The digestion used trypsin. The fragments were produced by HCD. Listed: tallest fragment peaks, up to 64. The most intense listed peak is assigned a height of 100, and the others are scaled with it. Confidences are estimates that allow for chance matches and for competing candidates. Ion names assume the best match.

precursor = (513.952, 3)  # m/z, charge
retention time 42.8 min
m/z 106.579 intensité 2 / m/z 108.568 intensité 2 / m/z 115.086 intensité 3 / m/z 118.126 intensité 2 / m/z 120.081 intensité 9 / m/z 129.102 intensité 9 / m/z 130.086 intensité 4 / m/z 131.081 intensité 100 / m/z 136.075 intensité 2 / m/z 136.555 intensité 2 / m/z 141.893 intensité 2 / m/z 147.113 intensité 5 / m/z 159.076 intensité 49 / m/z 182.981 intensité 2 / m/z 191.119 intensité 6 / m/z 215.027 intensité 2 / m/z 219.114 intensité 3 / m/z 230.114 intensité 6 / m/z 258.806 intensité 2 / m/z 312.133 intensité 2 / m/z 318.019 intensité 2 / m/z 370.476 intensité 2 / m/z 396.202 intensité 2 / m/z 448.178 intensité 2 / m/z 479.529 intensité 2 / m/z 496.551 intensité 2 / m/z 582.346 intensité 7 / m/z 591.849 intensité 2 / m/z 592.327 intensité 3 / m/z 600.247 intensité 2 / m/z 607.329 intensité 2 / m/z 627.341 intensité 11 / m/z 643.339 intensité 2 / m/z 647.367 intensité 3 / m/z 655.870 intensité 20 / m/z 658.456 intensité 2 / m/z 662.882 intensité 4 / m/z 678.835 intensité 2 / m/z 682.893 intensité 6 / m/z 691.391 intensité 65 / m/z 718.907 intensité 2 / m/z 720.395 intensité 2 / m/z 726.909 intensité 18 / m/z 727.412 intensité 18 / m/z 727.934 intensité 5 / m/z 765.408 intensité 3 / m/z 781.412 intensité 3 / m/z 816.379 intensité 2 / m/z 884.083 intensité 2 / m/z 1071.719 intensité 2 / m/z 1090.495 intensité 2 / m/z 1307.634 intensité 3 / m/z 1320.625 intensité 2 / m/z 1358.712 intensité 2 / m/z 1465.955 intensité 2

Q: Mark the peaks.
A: y(1) = 147.113 | y(9)++ = 655.870 | y(10)++ = 691.391 | y(11)++ = 726.909 | b(2) = 159.076 | b(3) = 230.114 | y(1)-H2O = 129.102 | y(1)-NH3 = 130.086 | a(2) = 131.081 | AF-CO internal = 191.119 | AF internal = 219.114 | imm F = 120.081 | imm Y = 136.075 | y(11)++ isotope = 727.412

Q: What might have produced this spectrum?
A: SAAFLLRERYWK
Estimated confidence: firm, 99%